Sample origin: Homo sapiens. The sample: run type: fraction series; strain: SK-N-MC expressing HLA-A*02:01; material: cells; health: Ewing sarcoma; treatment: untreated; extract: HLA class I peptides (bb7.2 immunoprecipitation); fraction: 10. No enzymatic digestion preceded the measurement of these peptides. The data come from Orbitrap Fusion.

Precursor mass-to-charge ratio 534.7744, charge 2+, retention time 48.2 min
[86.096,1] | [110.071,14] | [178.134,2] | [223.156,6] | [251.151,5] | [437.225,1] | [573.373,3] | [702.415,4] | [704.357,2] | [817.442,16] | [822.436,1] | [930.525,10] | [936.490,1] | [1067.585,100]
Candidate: M(+15.99)VSEFLKQA (0.60) / another sequence or form (0.40)
Fragment matches:
m/z 86.096: immonium L/I
m/z 822.436: y7
Probably mixed in: HLDEARTLL (2+, m/z 534.30): b2 251.151, y5 573.373, y6 702.415, y7 817.442, y8 930.525, b8 936.490